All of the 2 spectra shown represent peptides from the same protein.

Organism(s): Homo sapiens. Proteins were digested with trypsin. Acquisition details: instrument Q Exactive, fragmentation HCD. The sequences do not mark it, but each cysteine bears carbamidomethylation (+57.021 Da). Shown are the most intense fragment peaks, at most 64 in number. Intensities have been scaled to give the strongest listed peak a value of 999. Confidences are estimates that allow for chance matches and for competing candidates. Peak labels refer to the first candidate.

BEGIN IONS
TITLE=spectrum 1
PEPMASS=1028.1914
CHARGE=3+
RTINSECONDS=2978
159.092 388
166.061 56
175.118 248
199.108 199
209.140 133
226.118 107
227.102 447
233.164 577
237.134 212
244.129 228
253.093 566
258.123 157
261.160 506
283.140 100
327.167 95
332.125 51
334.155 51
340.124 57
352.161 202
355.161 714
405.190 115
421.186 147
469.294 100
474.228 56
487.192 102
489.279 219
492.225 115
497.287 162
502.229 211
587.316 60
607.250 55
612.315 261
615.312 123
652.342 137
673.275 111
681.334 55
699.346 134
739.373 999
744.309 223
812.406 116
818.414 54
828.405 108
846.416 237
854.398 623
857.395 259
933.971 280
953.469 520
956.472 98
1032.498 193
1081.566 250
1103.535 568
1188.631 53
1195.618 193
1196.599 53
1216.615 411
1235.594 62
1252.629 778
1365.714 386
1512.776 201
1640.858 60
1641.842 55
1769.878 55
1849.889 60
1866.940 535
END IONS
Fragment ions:
* 175.118 = y1
* 489.279 = y5
* 652.342 = y6
* 739.373 = y7
* 854.398 = y8
* 953.469 = y9
* 1081.566 = y10
* 1195.618 = y11
* 1252.629 = y12
* 1365.714 = y13
* 1512.776 = y14
* 1769.878 = y16
* 1866.940 = y17
* 933.971 = y17²⁺
* 261.160 = b2
* 497.287 = b4
* 612.315 = b5
* 699.346 = b6
* 846.416 = b7
* 1032.498 = b8
* 1103.535 = b9
* 1216.615 = b10
* 1235.594 = y12-NH3
* 812.406 = y15-NH3²⁺
* 681.334 = b6-H2O
* 828.405 = b7-H2O
* 233.164 = a2
* 469.294 = a4
* 199.108 = internal PE-CO
* 209.140 = internal VH-CO
* 227.102 = internal PE
* 237.134 = internal VH
* 253.093 = internal HD
* 258.123 = internal WA
* 334.155 = internal FW
* 340.124 = internal HDS
* 352.161 = internal VHD
* 355.161 = internal PEQ
* 405.190 = internal FWA
* 421.186 = internal SFW
* 487.192 = internal HDSF
* 492.225 = internal SFWA
* 502.229 = internal PEQF
* 615.312 = internal PEQFL
* 159.092 = immonium W
Call: FLVHDSFWALPEQFLGNKVDSYGGSLR [firm, 99%]

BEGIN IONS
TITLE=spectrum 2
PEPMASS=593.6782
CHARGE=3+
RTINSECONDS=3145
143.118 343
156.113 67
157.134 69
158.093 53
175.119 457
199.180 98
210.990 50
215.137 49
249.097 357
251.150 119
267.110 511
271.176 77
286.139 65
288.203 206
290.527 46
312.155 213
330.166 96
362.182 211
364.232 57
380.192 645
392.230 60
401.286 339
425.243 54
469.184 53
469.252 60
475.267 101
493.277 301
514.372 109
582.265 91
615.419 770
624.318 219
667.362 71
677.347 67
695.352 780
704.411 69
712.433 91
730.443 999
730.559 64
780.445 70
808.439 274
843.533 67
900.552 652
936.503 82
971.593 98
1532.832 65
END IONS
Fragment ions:
* 175.119 = y1
* 288.203 = y2
* 401.286 = y3
* 514.372 = y4
* 615.419 = y5
* 730.443 = y6
* 843.533 = y7
* 900.552 = y8
* 971.593 = y9
* 267.110 = b2
* 380.192 = b3
* 493.277 = b4
* 624.318 = b5
* 695.352 = b6
* 808.439 = b7
* 936.503 = b9
* 158.093 = y1-NH3
* 271.176 = y2-NH3
* 712.433 = y6-H2O
* 249.097 = b2-H2O
* 362.182 = b3-H2O
* 475.267 = b4-H2O
* 677.347 = b6-H2O
* 667.362 = a6
* 780.445 = a7
* 215.137 = internal TL
* 251.150 = internal HL
* 286.139 = internal GID
* 312.155 = internal IDT-H2O
* 330.166 = internal IDT
* 364.232 = internal HLL
Call: EHLLMALAGIDTLLIR [firm, 99%]

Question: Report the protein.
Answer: Basement membrane-specific heparan sulfate proteoglycan core protein (HSPG2, P98160).